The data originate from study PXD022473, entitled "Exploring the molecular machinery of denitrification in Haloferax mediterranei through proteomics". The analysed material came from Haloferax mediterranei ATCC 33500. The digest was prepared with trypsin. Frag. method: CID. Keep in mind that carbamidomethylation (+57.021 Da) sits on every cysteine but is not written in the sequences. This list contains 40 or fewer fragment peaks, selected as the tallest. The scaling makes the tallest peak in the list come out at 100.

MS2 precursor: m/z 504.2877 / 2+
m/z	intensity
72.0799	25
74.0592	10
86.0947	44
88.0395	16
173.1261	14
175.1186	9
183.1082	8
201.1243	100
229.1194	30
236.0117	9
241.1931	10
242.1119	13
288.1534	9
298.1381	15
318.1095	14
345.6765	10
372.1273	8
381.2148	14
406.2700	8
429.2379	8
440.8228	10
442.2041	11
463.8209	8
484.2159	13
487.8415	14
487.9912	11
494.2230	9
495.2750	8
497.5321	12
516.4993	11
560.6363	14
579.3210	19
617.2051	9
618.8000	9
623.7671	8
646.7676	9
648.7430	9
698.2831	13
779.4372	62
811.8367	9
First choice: DISLSAVFR
Probability correct: 0.85
Other candidates: something unlisted, probability 0.15
Mods: none
Chemical formula: C45H74N12O14
Theoretical neutral mass: 1006.5447 Da
Intensity explained: 56%
Bond coverage: 3 of 8
From protein: CopG family protein (HFX_0277, I3R1A6)
Protein positions: 28-36
Taxon: Haloferax mediterranei
Neutral mass: 1006.561 Da
Fragment matches:
201.1243: a(2)
779.4372: y(7)
86.0947: imm(L/I)
229.1194: b(2)
72.0799: imm(V)
579.3210: y(5)
88.0395: a(1)
298.1381: b(3)-H2O
381.2148: y(7)-H2O++
175.1186: y(1)
288.1534: a(3)
429.2379: b(4)
495.2750: precursor-H2O++